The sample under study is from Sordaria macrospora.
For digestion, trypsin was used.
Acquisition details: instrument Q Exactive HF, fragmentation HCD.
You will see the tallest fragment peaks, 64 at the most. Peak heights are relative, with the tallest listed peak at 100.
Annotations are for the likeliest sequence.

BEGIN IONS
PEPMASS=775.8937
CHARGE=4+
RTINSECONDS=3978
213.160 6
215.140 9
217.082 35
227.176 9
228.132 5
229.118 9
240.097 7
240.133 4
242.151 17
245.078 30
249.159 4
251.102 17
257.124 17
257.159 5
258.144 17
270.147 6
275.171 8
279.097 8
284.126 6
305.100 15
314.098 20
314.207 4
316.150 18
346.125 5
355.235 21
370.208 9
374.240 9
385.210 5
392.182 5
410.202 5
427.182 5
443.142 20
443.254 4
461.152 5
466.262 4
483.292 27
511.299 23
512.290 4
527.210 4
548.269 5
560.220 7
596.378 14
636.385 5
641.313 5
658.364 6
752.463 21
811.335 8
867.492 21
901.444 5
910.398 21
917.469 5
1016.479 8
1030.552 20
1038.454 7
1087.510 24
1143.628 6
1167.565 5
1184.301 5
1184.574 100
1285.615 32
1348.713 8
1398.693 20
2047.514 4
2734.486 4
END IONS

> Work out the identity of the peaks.
275.171: y2 +QK, 374.240: y3 +V, 511.299: y4 +H, 658.364: y5 +F, 901.444: y7 +DQ, 1016.479: y8 +D, 1087.510: y9 +A, 1184.574: y10 +P, 1285.615: y11 +T, 1398.693: y12 +L, 227.176: b2 +IL, 355.235: b3 +Q, 483.292: b4 +Q, 596.378: b5 +L, 752.463: b7 +GV, 867.492: b8 +D, 1030.552: b9 +Y, 1143.628: b10 +I, 257.159: y2-H2O, 258.144: y2-NH3, 385.210: y6-NH3(2+), 466.262: b4-NH3, 213.160: int VL, 215.140: int LT, 217.082: int ES, 228.132: int VQ, 229.118: int ID, 242.151: int LQ, 245.078: int DE, 251.102: int DY-CO, 257.124: int QQ, 270.147: int TPA, 279.097: int DY, 284.126: int PAD, 314.207: int VLT, 316.150: int SEV, 346.125: int ESE, 370.208: int LQQ, 392.182: int DYI, 461.152: int DESE, 527.210: int PADDQ

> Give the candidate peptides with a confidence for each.
1. ILQQLGVDYIDESEVLTPADDQFHVQK (prob. 99%)

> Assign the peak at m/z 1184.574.
The identity of the m/z 1184.574 peak is y10: the last 10 residues (PADDQFHVQK), charge 1+.

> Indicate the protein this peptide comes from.
pyridoxal 5'-phosphate synthase (glutamine hydrolyzing) (SMACR_04671, A0A8S8ZUG5), residues 95 to 121.

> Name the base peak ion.
At m/z 1184.574: y10, corresponding to the last 10 residues (PADDQFHVQK), charge 1+.

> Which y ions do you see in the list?
y2, y3, y4, y5, y7, y8, y9, y10, y11 and y12.